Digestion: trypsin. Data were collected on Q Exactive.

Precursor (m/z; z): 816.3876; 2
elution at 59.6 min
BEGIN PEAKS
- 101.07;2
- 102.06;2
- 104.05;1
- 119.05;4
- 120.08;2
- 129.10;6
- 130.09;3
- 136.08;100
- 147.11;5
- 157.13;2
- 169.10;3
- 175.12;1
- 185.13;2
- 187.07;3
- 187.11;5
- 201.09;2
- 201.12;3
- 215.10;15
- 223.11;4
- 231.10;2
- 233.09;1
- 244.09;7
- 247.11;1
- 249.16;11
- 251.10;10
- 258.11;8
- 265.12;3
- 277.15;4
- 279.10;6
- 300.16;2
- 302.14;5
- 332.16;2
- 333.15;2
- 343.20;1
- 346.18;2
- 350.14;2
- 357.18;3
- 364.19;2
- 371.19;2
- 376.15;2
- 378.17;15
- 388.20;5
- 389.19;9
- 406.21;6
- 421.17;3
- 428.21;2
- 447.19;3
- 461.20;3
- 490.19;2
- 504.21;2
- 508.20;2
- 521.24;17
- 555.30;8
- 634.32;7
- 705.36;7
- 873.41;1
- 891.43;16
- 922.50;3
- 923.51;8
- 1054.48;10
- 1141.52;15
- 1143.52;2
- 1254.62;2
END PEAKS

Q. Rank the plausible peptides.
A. VDYLSYGEAIDQMK [99%]

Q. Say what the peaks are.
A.
ion	m/z
imm. Q	101.07
imm. E	102.06
imm. M	104.05
y(1)-H2O	129.10
y(1)-NH3	130.09
imm. Y	136.08
y(1)	147.11
int AI-CO	157.13
int AI	185.13
int GE	187.07
a(2)	187.11
int EA	201.09
int LS	201.12
b(2)	215.10
int SY-CO	223.11
int SY-H2O	233.09
int DQ	244.09
int YL-CO	249.16
int SY	251.10
int GEA	258.11
int YL	277.15
int DY	279.10
int AID	300.16
int YLS-H2O	346.18
int YGE	350.14
int IDQ	357.18
int YLS	364.19
int GEAI	371.19
b(3)	378.17
y(3)-H2O	388.20
y(3)-NH3	389.19
y(3)	406.21
int YGEA	421.17
int AIDQ	428.21
y(4)-NH3	504.21
y(4)	521.24
y(5)	634.32
y(6)	705.36
y(8)-H2O	873.41
y(8)	891.43
y(9)	1054.48
y(10)	1141.52
y(11)	1254.62